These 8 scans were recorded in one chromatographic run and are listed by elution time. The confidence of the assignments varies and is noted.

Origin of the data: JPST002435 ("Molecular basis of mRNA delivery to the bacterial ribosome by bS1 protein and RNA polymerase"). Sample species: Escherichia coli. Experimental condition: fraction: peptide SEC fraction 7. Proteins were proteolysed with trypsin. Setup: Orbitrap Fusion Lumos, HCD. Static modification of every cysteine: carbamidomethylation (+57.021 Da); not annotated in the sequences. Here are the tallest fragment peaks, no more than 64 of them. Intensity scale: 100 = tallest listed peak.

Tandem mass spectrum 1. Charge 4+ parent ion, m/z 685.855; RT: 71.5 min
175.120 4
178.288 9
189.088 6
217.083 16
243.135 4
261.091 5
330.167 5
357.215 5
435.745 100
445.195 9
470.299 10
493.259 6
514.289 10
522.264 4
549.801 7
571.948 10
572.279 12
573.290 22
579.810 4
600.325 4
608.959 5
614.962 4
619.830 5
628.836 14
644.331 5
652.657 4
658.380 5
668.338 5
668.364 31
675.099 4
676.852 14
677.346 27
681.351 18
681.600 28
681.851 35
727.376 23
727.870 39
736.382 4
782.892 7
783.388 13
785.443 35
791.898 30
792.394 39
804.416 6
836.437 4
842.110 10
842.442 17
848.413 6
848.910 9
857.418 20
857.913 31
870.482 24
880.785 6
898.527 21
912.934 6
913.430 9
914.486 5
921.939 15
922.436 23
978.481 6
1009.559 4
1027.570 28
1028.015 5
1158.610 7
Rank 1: no confident match

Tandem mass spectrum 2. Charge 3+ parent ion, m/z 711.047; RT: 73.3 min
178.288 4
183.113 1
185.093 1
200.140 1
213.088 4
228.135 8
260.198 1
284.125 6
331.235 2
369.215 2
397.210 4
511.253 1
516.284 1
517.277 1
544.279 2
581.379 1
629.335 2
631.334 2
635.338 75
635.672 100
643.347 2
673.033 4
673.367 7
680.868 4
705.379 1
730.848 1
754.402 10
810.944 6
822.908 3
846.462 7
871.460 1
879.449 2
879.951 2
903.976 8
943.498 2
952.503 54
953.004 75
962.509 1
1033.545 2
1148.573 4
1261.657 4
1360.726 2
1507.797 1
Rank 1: GGLPDALFVIDADHEHIAIK (almost certain)
Elemental formula: C97H151N25O29 | From protein: Small ribosomal subunit protein uS2 (rpsB, P0A7V2) | Species: Escherichia coli | Specificity: one end was not made by the enzyme | Residues whose order the peaks leave open: D13-E15, H16-I17, I19-K20
Assignments:
178.288 4 n/a
183.113 1 n/a
185.093 1 n/a
200.140 1 a(3)
213.088 4 n/a
228.135 8 b(3)
260.198 1 y(2)
284.125 6 int. PDA
331.235 2 y(3)
369.215 2 n/a
397.210 4 int. LPDA
511.253 1 b(6)
516.284 1 n/a
517.277 1 y(9) 2+
544.279 2 int. PDALF
581.379 1 y(5)
629.335 2 n/a
631.334 2 y(11) 2+
635.338 75 y(17) 3+
635.672 100 y(17) 3+ isotope
643.347 2 int. PDALFV
673.033 4 y(18) 3+
673.367 7 y(18) 3+ isotope
680.868 4 y(12) 2+
705.379 1 n/a
730.848 1 n/a
754.402 10 y(13) 2+
810.944 6 y(14) 2+
822.908 3 n/a
846.462 7 y(15) 2+
871.460 1 n/a
879.449 2 n/a
879.951 2 n/a
903.976 8 y(16) 2+
943.498 2 y(17)-H2O 2+
952.503 54 y(17) 2+
953.004 75 y(17) 2+ isotope
962.509 1 y(8)
1033.545 2 y(9)
1148.573 4 y(10)
1261.657 4 y(11)
1360.726 2 y(12)
1507.797 1 y(13)

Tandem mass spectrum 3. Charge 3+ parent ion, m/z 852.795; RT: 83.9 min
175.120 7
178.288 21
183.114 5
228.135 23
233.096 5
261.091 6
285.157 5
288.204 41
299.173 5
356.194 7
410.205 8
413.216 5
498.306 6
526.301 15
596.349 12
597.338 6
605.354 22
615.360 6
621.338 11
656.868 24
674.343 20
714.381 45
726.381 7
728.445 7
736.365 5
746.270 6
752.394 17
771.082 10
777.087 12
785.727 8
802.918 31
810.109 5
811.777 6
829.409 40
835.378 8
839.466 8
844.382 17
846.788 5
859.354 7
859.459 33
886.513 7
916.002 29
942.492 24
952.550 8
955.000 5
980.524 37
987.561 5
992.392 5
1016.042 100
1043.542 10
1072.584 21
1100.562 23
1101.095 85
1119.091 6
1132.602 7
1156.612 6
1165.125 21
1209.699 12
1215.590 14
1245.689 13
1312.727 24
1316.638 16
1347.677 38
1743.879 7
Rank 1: GAVQGIAELITRPGLMNVDFADVR[Methyl] (about even); GAVQGIAELITRPGLMNVDFAD[Methyl]VR (less likely)
The peaks do not settle the modification site.
Assignments for the leading candidate:
175.120 7 n/a
178.288 21 n/a
183.114 5 n/a
228.135 23 b(3)
233.096 5 n/a
261.091 6 n/a
285.157 5 int. VQG
288.204 41 y(2)
299.173 5 int. AVQ
356.194 7 b(4)
410.205 8 n/a
413.216 5 b(5)
498.306 6 a(6)
526.301 15 b(6)
596.349 12 b(12)-H2O 2+
597.338 6 b(7)
605.354 22 b(12) 2+
615.360 6 n/a
621.338 11 y(5)
656.868 24 n/a
674.343 20 y(12) 2+
714.381 45 n/a
726.381 7 b(8)
728.445 7 n/a
736.365 5 y(6)
746.270 6 n/a
752.394 17 y(13) 2+
771.082 10 n/a
777.087 12 y(21) 3+
785.727 8 n/a
802.918 31 y(14) 2+
810.109 5 y(22) 3+
811.777 6 n/a
829.409 40 n/a
835.378 8 n/a
839.466 8 b(9)
844.382 17 n/a
846.788 5 precursor-H2O 3+
859.354 7 n/a
859.459 33 y(15) 2+
886.513 7 n/a
916.002 29 y(16) 2+
942.492 24 n/a
952.550 8 b(10)
955.000 5 n/a
980.524 37 y(17) 2+
987.561 5 n/a
992.392 5 n/a
1016.042 100 y(18) 2+
1043.542 10 n/a
1072.584 21 y(19) 2+
1100.562 23 n/a
1101.095 85 y(20) 2+
1119.091 6 n/a
1132.602 7 n/a
1156.612 6 y(21)-NH3 2+
1165.125 21 y(21) 2+
1209.699 12 b(12)
1215.590 14 n/a
1245.689 13 n/a
1312.727 24 n/a
1316.638 16 n/a
1347.677 38 y(12)
1743.879 7 n/a

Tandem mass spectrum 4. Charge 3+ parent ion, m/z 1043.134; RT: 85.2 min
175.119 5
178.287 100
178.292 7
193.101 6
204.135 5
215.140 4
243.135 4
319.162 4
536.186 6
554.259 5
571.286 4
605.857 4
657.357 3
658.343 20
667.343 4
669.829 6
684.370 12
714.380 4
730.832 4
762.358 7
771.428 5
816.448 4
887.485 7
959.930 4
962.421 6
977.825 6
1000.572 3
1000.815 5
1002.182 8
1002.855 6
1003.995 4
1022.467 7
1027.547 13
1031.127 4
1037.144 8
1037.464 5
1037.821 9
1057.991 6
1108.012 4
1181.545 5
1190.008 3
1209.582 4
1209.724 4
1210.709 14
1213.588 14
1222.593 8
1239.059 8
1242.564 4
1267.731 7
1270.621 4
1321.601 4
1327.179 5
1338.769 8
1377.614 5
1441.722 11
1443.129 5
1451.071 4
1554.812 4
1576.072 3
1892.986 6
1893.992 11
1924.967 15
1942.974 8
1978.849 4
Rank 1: ELMNYDFTAQMENSLDQVANHE[Methyl]AEWK (less likely); ELMNYDFTAQMENSLDQVANHEAE[Methyl]WK (less likely); ELMNYDFTAQME[Methyl]NSLDQVANHEAEWK (less likely)
The peaks do not settle the modification site.
Assignments for the leading candidate:
175.119 5 n/a
178.287 100 n/a
178.292 7 n/a
193.101 6 n/a
204.135 5 n/a
215.140 4 a(2)
243.135 4 b(2)
319.162 4 n/a
536.186 6 n/a
554.259 5 n/a
571.286 4 n/a
605.857 4 n/a
657.357 3 n/a
658.343 20 n/a
667.343 4 n/a
669.829 6 n/a
684.370 12 n/a
714.380 4 n/a
730.832 4 n/a
762.358 7 y(13)-NH3 2+
771.428 5 n/a
816.448 4 n/a
887.485 7 n/a
959.930 4 n/a
962.421 6 y(24) 3+
977.825 6 n/a
1000.572 3 n/a
1000.815 5 n/a
1002.182 8 n/a
1002.855 6 n/a
1003.995 4 n/a
1022.467 7 n/a
1027.547 13 n/a
1031.127 4 n/a
1037.144 8 n/a
1037.464 5 precursor-NH3 3+
1037.821 9 n/a
1057.991 6 n/a
1108.012 4 y(19) 2+
1181.545 5 y(20) 2+
1190.008 3 n/a
1209.582 4 n/a
1209.724 4 n/a
1210.709 14 n/a
1213.588 14 n/a
1222.593 8 n/a
1239.059 8 y(21) 2+
1242.564 4 n/a
1267.731 7 n/a
1270.621 4 n/a
1321.601 4 n/a
1327.179 5 n/a
1338.769 8 n/a
1377.614 5 y(23) 2+
1441.722 11 n/a
1443.129 5 y(24) 2+
1451.071 4 n/a
1554.812 4 n/a
1576.072 3 n/a
1892.986 6 n/a
1893.992 11 n/a
1924.967 15 n/a
1942.974 8 n/a
1978.849 4 n/a

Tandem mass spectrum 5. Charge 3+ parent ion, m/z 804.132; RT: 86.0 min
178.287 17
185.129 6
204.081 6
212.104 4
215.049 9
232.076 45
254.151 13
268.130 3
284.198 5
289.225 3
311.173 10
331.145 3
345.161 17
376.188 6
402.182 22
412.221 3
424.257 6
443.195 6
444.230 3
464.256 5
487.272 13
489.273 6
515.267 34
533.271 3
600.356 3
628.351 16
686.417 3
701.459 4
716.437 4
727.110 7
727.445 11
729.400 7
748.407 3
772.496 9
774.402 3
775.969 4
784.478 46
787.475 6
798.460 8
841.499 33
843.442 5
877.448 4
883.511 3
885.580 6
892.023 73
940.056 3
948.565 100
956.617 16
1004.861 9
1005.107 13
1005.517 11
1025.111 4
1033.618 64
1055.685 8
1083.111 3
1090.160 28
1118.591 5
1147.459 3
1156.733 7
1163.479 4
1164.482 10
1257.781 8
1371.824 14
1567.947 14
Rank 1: ACIGIITNPVNTTVAIAAEVLK[Methyl]K (about even); ACIGIITNPVNTTVAIAAE[Methyl]VLKK (less likely); ACIGIITNPVNTTVAIAAEVLKK[Methyl] (less likely)
The peaks do not settle the modification site.
From protein: Malate dehydrogenase (mdh, P61891) | Species: Escherichia coli
Assignments for the leading candidate:
178.287 17 n/a
185.129 6 int. AI
204.081 6 a(2)
212.104 4 int. NP
215.049 9 n/a
232.076 45 b(2)
254.151 13 n/a
268.130 3 n/a
284.198 5 int. IGI
289.225 3 y(2)
311.173 10 int. NPV
331.145 3 int. CIG
345.161 17 b(3)
376.188 6 n/a
402.182 22 b(4)
412.221 3 int. TNPV
424.257 6 n/a
443.195 6 n/a
444.230 3 int. CIGI
464.256 5 n/a
487.272 13 a(5)
489.273 6 n/a
515.267 34 b(5)
533.271 3 n/a
600.356 3 a(6)
628.351 16 b(6)
686.417 3 y(13) 2+
701.459 4 y(6)
716.437 4 n/a
727.110 7 y(21) 3+
727.445 11 y(14)-NH3 2+
729.400 7 b(7)
748.407 3 n/a
772.496 9 y(7)
774.402 3 n/a
775.969 4 y(15)-NH3 2+
784.478 46 y(15) 2+
787.475 6 n/a
798.460 8 precursor-NH3 3+
841.499 33 y(16) 2+
843.442 5 b(8)
877.448 4 n/a
883.511 3 y(17)-NH3 2+
885.580 6 y(8)
892.023 73 y(17) 2+
940.056 3 y(18)-NH3 2+
948.565 100 y(18) 2+
956.617 16 y(9)
1004.861 9 n/a
1005.107 13 y(19) 2+
1005.517 11 n/a
1025.111 4 y(20)-NH3 2+
1033.618 64 y(20) 2+
1055.685 8 y(10)
1083.111 3 n/a
1090.160 28 y(21) 2+
1118.591 5 n/a
1147.459 3 n/a
1156.733 7 y(11)
1163.479 4 n/a
1164.482 10 n/a
1257.781 8 y(12)
1371.824 14 y(13)
1567.947 14 y(15)

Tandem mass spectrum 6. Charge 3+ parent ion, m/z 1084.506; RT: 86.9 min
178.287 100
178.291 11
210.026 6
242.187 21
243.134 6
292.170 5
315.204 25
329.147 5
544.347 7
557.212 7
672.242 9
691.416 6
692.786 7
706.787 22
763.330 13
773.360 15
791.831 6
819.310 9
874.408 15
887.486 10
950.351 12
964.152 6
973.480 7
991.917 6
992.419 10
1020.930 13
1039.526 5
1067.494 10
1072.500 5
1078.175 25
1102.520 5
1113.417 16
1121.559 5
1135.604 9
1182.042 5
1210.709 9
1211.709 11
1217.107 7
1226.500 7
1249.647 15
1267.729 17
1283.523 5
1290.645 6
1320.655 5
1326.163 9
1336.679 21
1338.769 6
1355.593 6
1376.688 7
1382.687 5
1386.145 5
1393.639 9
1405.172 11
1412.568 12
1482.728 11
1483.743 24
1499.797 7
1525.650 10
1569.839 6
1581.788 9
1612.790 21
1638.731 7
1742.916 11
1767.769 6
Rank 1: no reliable match

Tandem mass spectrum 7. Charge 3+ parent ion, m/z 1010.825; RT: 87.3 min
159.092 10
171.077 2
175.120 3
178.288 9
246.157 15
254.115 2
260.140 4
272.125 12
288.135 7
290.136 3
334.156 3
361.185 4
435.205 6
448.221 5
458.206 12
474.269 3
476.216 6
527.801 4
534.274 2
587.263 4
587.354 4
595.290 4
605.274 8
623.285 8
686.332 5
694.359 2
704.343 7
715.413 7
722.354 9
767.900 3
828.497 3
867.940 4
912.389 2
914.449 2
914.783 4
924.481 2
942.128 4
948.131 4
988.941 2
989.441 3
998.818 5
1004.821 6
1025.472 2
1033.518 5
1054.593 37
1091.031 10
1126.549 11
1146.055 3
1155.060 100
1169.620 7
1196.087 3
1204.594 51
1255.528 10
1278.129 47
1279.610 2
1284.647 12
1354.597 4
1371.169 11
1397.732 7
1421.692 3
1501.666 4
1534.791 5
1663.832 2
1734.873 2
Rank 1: STTWFVGADW[Dioxidation]LAEHIDDPEIQIIDAR (highly likely)
Elemental formula: C136H200N34O45 | From protein: 3-mercaptopyruvate sulfurtransferase (sseA, P58388) | Species: Escherichia coli | Residues whose order the peaks leave open: S1-T2, P18-E19
Assignments:
159.092 10 Imm-W
171.077 2 b(2)-H2O
175.120 3 y(1)
178.288 9 n/a
246.157 15 y(2)
254.115 2 n/a
260.140 4 int. TW-CO
272.125 12 b(3)-H2O
288.135 7 int. TW
290.136 3 b(3)
334.156 3 int. WF
361.185 4 y(3)
435.205 6 int. TWF
448.221 5 a(4)
458.206 12 b(4)-H2O
474.269 3 y(4)
476.216 6 b(4)
527.801 4 y(9) 2+
534.274 2 int. TWFV
587.263 4 n/a
587.354 4 y(5)
595.290 4 a(5)
605.274 8 b(5)-H2O
623.285 8 b(5)
686.332 5 n/a
694.359 2 a(6)
704.343 7 b(6)-H2O
715.413 7 y(6)
722.354 9 b(6)
767.900 3 y(13) 2+
828.497 3 y(7)
867.940 4 y(15) 2+
912.389 2 n/a
914.449 2 y(23) 3+
914.783 4 y(23) 3+ isotope
924.481 2 y(16) 2+
942.128 4 n/a
948.131 4 y(24) 3+
988.941 2 b(17) 2+
989.441 3 b(17) 2+ isotope
998.818 5 n/a
1004.821 6 precursor-H2O 3+
1025.472 2 n/a
1033.518 5 y(17) 2+
1054.593 37 y(9)
1091.031 10 y(18) 2+
1126.549 11 y(19) 2+
1146.055 3 y(20)-H2O 2+
1155.060 100 y(20) 2+
1169.620 7 y(10)
1196.087 3 y(21)-NH3 2+
1204.594 51 y(21) 2+
1255.528 10 n/a
1278.129 47 y(22) 2+
1279.610 2 n/a
1284.647 12 y(11)
1354.597 4 n/a
1371.169 11 y(23) 2+
1397.732 7 y(12)
1421.692 3 y(24) 2+
1501.666 4 n/a
1534.791 5 y(13)
1663.832 2 y(14)
1734.873 2 y(15)

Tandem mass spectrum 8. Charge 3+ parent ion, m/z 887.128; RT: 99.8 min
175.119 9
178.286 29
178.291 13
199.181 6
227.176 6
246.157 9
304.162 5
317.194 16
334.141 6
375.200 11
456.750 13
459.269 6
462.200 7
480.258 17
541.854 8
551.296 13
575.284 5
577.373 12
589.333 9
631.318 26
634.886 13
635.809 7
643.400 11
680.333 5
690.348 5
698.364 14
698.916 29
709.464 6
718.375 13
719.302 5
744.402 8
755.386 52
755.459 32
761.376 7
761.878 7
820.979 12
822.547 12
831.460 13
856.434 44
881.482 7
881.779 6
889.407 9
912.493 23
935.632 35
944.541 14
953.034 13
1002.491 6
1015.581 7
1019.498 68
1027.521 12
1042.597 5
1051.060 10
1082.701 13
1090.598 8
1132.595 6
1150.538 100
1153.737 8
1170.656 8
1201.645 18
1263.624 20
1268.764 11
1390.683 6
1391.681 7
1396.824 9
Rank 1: SEGW[Dioxidation]NIAVLGATGAVGEALLETLAER (less likely)
Assignments:
175.119 9 y(1)
178.286 29 n/a
178.291 13 n/a
199.181 6 n/a
227.176 6 n/a
246.157 9 n/a
304.162 5 y(2)
317.194 16 n/a
334.141 6 n/a
375.200 11 y(3)
456.750 13 n/a
459.269 6 n/a
462.200 7 n/a
480.258 17 n/a
541.854 8 n/a
551.296 13 n/a
575.284 5 n/a
577.373 12 n/a
589.333 9 y(5)
631.318 26 n/a
634.886 13 n/a
635.809 7 n/a
643.400 11 n/a
680.333 5 n/a
690.348 5 n/a
698.364 14 n/a
698.916 29 n/a
709.464 6 n/a
718.375 13 y(6)
719.302 5 b(6)
744.402 8 n/a
755.386 52 n/a
755.459 32 n/a
761.376 7 n/a
761.878 7 n/a
820.979 12 n/a
822.547 12 n/a
831.460 13 y(7)
856.434 44 n/a
881.482 7 n/a
881.779 6 n/a
889.407 9 b(8)
912.493 23 n/a
935.632 35 n/a
944.541 14 y(8)
953.034 13 n/a
1002.491 6 b(9)
1015.581 7 y(9)
1019.498 68 n/a
1027.521 12 n/a
1042.597 5 n/a
1051.060 10 n/a
1082.701 13 n/a
1090.598 8 n/a
1132.595 6 n/a
1150.538 100 n/a
1153.737 8 n/a
1170.656 8 n/a
1201.645 18 y(11)
1263.624 20 n/a
1268.764 11 n/a
1390.683 6 n/a
1391.681 7 n/a
1396.824 9 n/a